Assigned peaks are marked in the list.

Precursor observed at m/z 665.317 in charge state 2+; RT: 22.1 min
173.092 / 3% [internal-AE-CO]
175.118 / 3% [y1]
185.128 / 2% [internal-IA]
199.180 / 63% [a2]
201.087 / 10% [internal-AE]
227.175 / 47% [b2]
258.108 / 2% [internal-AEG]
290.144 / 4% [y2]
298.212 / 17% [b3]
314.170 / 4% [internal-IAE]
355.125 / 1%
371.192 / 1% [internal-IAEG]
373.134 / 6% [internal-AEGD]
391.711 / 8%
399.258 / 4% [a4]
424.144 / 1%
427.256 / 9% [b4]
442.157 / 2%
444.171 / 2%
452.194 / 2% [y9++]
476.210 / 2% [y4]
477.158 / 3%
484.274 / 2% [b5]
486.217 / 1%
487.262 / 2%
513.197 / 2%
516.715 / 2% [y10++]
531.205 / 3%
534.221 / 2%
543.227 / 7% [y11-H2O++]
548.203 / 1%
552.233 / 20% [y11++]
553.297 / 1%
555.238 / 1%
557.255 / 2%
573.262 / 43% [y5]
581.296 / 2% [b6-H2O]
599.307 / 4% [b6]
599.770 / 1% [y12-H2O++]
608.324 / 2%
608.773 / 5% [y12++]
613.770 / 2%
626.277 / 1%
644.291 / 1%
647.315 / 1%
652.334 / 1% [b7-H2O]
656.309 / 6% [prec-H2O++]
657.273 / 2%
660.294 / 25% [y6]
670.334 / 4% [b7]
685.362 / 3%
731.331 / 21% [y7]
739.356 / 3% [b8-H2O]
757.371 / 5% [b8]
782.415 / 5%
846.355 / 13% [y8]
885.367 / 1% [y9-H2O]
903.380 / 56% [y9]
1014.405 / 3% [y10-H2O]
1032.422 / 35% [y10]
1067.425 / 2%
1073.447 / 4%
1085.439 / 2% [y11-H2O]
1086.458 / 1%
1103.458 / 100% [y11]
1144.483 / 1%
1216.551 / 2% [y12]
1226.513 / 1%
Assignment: LIAEGDASPGEDR, probability 99%
Modified residues: none | Formula: C54H88N16O23 | Calculated mass: 1328.6208 Da | Matched intensity: 90% | Bonds covered: 11 of 12 | Measured neutral mass: 1328.619 Da | Order not shown by the fragments: G10-E11

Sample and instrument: Recorded for this sample: run type: standard. Precursors were fragmented using HCD. Source: synthetic peptides.